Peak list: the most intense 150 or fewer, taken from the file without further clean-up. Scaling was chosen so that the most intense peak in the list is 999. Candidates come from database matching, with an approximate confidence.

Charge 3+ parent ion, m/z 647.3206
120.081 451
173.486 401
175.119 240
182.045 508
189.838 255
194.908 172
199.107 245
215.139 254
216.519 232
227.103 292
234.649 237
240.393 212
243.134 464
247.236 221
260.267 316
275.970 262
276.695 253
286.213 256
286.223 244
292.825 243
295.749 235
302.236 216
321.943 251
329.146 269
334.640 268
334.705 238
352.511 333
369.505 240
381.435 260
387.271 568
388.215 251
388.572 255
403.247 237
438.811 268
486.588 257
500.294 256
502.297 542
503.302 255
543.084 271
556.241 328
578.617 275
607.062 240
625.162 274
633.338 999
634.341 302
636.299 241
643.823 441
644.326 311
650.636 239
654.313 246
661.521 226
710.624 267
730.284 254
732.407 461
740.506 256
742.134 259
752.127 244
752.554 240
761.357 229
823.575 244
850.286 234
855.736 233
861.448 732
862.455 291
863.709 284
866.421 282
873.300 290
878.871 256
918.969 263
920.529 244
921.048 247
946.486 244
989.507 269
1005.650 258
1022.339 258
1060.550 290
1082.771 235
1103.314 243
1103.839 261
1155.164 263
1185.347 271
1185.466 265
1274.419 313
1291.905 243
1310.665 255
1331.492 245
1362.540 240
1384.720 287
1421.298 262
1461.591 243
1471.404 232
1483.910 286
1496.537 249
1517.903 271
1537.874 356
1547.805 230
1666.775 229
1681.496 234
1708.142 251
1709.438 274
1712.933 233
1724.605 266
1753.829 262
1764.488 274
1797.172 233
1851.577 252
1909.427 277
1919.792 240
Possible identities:
- IEYTFPEAQEVMDLVR (firm)
Calculated mass: 1938.9397 Da | Precursor error: +0.1 ppm | Neutral mass: 1938.940 Da | Residues whose order the peaks leave open: I1-E2, Y3-F5, P6-E7
Ion assignments: [(120.081, "Imm-F"), (175.119, "y1"), (215.139, "a2"), (243.134, "b2"), (329.146, "internal-EAQ"), (387.271, "y3"), (502.297, "y4"), (503.302, "y4 isotope"), (633.338, "y5"), (634.341, "y5 isotope"), (636.299, "b5-H2O"), (643.823, "y11++"), (644.326, "y11++ isotope"), (654.313, "b5"), (732.407, "y6"), (861.448, "y7"), (862.455, "y7 isotope"), (989.507, "y8"), (1060.550, "y9"), (1666.775, "b14")]

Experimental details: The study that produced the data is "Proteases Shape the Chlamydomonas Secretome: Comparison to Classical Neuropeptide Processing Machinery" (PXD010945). The biological source of the sample is Chlamydomonas reinhardtii. Recorded for this sample: material: soluble secretome of mating gametes; extract: SDS-PAGE gel slice, tryptic digest. The proteins were cleaved with trypsin. Source instrument: Orbitrap Fusion.